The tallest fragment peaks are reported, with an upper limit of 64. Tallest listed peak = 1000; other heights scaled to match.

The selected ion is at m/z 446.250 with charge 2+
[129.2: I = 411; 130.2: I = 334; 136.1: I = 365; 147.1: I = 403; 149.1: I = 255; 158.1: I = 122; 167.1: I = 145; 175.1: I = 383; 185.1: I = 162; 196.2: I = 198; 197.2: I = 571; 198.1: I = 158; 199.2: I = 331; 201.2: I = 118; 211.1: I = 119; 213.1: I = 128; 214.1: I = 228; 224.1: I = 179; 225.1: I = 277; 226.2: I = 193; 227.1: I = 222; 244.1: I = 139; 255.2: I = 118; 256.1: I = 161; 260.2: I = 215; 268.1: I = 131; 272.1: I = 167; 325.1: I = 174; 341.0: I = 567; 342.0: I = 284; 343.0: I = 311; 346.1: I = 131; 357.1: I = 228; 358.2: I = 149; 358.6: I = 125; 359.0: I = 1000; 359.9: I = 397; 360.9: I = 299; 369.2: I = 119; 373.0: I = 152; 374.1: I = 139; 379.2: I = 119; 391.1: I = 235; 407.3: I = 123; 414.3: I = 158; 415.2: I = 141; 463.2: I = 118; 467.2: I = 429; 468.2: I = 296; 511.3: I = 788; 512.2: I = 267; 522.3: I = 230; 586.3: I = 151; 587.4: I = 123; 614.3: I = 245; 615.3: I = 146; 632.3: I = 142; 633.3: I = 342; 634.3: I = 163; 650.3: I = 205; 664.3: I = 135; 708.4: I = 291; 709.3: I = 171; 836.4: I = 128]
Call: QLQDFIK - 0.99
Modifications: none
Molecular formula: C41H66N10O12
Theoretical neutral mass: 890.4862 Da
Bond coverage: 5 of 6
Protein match: Sulfatase-modifying factor enzyme-like domain-containing protein (Tery_3524, Q10YR1)
Position in protein: 101-107
Organism: Trichodesmium erythraeum
Measured neutral mass: 890.485 Da
Order not fixed by the main ion series: Q1-L2
Peak annotations:
129.2	y1-H2O
147.1	y1
214.1	a2
224.1	b2-H2O
225.1	b2-NH3
260.2	y2
407.3	y3
467.2	b4-H2O
522.3	y4
614.3	b5-H2O
632.3	b5
650.3	y5

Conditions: Sample organism: Trichodesmium erythraeum IMS101. Experimental condition: strain: IMS101. Protease for the digest: trypsin. The experiment used Orbitrap Fusion as its mass spectrometer. Low-resolution MS/MS; allow 0.5 m/z on fragment masses.